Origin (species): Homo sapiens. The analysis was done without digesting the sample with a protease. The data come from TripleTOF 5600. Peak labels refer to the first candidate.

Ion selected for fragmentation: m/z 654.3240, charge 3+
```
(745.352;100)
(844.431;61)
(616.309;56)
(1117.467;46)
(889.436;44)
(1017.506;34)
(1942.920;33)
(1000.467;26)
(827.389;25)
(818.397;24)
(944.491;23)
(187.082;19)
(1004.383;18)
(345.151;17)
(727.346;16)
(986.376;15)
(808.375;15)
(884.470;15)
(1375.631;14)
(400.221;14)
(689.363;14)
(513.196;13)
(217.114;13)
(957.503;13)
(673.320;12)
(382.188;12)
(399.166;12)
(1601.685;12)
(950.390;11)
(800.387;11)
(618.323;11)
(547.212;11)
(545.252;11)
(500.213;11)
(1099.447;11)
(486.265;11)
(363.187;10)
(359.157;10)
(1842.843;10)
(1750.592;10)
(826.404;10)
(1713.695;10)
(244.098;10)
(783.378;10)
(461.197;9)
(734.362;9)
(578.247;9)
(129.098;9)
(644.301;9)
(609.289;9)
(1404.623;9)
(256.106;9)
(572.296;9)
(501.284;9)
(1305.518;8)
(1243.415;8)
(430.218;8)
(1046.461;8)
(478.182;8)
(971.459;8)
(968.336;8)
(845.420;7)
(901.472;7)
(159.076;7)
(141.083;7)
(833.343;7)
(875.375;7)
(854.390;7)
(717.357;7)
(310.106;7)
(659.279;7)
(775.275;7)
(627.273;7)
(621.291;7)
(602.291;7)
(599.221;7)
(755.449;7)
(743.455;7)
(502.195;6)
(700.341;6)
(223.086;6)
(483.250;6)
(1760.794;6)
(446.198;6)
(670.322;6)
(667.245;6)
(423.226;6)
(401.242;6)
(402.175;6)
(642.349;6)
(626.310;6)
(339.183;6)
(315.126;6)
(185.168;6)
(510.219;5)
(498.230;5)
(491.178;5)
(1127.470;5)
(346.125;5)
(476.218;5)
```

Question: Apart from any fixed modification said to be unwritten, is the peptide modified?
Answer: The answer is no.

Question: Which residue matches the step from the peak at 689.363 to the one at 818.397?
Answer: The gap comes to 129.034. The residue that fits is glutamate (E), residue mass 129.043.

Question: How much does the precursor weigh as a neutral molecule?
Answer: The expression (m/z − 1.00728) × 3 evaluates to 1959.950 Da.

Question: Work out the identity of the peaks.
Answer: 345.151 -> int(TDQ); 400.221 -> b(5); 446.198 -> int(TTDQ); 501.284 -> b(6); 618.323 -> y(6); 689.363 -> y(7); 717.357 -> b(8); 800.387 -> y(8)-H2O; 818.397 -> y(8); 844.431 -> b(17)++; 845.420 -> b(9); 889.436 -> y(9); 944.491 -> b(10); 1000.467 -> y(10)-NH3; 1017.506 -> y(10)

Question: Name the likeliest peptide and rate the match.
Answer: {"VGSGVTTDQVQAEAKESGPT": "confident"}

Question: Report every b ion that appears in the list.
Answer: b5, b6, b8, b9, b10 and b17.

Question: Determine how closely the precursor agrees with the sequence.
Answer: theoretical_mz=654.3201; error=+5.9 ppm.